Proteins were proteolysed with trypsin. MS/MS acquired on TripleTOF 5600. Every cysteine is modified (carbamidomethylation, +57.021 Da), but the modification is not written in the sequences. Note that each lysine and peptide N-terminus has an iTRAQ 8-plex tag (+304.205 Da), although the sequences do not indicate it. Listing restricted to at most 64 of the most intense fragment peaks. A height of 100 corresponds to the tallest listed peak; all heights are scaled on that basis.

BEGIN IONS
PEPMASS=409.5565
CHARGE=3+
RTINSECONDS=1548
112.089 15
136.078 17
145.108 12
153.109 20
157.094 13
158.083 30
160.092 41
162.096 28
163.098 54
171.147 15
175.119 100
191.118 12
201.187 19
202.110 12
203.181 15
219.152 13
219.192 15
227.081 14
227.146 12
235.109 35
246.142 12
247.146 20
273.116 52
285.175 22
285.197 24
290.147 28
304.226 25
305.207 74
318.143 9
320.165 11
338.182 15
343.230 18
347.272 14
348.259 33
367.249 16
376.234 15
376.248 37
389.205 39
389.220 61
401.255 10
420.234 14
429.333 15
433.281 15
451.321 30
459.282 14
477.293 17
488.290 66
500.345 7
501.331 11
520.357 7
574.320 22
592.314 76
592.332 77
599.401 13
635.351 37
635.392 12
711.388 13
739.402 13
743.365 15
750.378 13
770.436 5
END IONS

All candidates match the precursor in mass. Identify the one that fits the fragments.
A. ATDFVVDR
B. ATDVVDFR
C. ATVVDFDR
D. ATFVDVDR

The peptide is ATDFVVDR (A). Matched b and y ion counts: 10 for A, 6 for B, 5 for C and 6 for D.

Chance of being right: 99%
Peak annotations: 112.089 R-17 immonium | 175.119 y1 | 273.116 y2-17 | 290.147 y2 | 348.259 a1 | 376.248 b1 | 389.220 y3 | 459.282 b2-18 | 477.293 b2 | 488.290 y4 | 574.320 b3-18 | 592.332 b3 | 635.351 y5 | 739.402 b4 | 750.378 y6